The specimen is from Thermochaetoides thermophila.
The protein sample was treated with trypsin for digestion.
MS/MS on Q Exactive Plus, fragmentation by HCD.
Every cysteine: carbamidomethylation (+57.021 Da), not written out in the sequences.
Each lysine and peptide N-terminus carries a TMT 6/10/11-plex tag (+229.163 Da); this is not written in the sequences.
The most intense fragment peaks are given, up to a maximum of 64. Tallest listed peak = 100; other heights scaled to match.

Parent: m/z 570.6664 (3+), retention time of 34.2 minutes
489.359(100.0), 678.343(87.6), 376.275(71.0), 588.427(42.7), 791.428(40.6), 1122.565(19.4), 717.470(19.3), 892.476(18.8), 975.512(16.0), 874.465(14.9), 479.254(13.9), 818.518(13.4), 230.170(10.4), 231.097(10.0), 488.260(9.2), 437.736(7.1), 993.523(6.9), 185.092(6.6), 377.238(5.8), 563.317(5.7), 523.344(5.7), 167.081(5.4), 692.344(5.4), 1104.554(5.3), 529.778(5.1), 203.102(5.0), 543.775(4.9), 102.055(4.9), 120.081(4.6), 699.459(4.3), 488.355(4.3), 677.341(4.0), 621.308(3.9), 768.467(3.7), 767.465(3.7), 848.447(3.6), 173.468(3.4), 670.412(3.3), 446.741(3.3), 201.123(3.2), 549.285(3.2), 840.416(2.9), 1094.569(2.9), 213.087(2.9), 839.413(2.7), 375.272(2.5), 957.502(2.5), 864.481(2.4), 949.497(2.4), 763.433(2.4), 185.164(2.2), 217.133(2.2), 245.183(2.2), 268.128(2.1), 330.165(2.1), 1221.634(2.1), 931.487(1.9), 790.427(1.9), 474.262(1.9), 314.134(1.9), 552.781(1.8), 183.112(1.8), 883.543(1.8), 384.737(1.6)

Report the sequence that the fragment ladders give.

For precursor m/z 570.6664 and charge 3+: neutral mass 1708.977 Da.

y series, reading in from the C-terminus, initial value water plus a proton (19.018):
y1 376.275: +357.257 = K(+229.16)
y2 489.359: +113.084 = L/I
y3 588.427: +99.068 = V
y4 717.470: +129.043 = E
y5 818.518: +101.048 = T
From the final y ion to the full peptide (MH+): 891.47 = residues left unassigned

Starting from a proton (1.007), the b series reads from the N-terminus:
b1 377.238: +376.231 = F with the terminal +229.16
b2 563.317: +186.079 = W
b3 678.343: +115.026 = D
b4 791.428: +113.085 = L/I
b5 892.476: +101.048 = T
b6 993.523: +101.047 = T
b7 1122.565: +129.042 = E
b8 1221.634: +99.069 = V
From the last b ion to the whole peptide (MH+ - H2O): 470.34 = a gap consistent with K(+229.16) + L/I

The peptide in the match is FWDLTTEVLK, at 1708.981 Da by calculation. The ladders do not distinguish L from I.

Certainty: high
Interpreted peaks: 489.359 (y2); 678.343 (b3); 376.275 (y1); 588.427 (y3); 791.428 (b4); 1122.565 (b7); 717.470 (y4); 892.476 (b5); 975.512 (b6-H2O); 874.465 (b5-H2O); 818.518 (y5); 230.170 (tag ion); 231.097 (internal TE); 993.523 (b6); 185.092 (internal TT-H2O); 377.238 (b1); 563.317 (b2); 1104.554 (b7-H2O); 203.102 (internal TT); 102.055 (E immonium); 120.081 (F immonium); 699.459 (y4-H2O); 1094.569 (a7); 213.087 (internal TE-H2O); 864.481 (a5); 763.433 (a4); 245.183 (y2^2); 330.165 (internal DLT); 1221.634 (b8)